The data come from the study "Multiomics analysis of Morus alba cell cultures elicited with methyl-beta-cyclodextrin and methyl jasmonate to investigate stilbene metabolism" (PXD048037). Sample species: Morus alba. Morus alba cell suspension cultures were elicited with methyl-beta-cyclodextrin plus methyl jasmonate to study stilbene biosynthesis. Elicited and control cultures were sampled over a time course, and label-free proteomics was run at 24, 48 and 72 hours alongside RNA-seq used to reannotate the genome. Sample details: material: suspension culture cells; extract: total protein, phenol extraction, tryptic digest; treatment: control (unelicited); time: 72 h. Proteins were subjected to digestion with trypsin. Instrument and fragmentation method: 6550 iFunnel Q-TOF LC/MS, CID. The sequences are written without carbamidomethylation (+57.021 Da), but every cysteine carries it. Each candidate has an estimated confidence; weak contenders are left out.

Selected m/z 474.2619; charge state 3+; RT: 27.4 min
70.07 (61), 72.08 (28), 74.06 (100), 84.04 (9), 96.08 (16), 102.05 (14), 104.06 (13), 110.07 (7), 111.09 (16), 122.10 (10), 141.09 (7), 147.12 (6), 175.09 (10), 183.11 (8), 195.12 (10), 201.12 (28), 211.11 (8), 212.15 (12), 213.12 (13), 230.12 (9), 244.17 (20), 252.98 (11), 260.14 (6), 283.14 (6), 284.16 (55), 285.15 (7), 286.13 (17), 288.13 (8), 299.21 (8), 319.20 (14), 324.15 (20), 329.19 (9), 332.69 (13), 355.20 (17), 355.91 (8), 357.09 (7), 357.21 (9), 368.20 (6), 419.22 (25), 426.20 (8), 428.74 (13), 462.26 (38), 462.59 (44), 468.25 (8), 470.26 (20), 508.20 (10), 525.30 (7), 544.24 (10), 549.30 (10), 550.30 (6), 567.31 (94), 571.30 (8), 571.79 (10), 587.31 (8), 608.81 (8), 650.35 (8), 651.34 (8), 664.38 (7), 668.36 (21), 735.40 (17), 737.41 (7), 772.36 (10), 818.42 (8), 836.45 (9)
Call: EVVKEPATPPEPK (confidence 99%)
Modifications: none
Chemical formula: C64H105N15O21
Bonds covered: 6 of 12
Protein match: Acetyltransferase component of pyruvate dehydrogenase complex (L484_003223, W9QG40)
Stretches of unproven order: E1-E5, P6-A7, P10-E11
Annotation:
m/z 70.07: P immonium
m/z 72.08: V immonium
m/z 74.06: y1++
m/z 84.04: E-H2O immonium
m/z 102.05: a1
m/z 147.12: y1
m/z 201.12: a2
m/z 211.11: b2-H2O
m/z 244.17: y2
m/z 284.16: y5++
m/z 324.15: internal PPE
m/z 332.69: b6-H2O++
m/z 355.20: y3-H2O
m/z 368.20: b7-H2O++
m/z 419.22: b8-NH3++
m/z 468.25: precursor-H2O+++
m/z 470.26: y4
m/z 549.30: y5-H2O
m/z 550.30: y5-NH3
m/z 567.31: y5
m/z 650.35: y6-H2O
m/z 651.34: y6-NH3
m/z 664.38: b6-H2O
m/z 668.36: y6
m/z 735.40: b7-H2O
m/z 818.42: y8-H2O
m/z 836.45: y8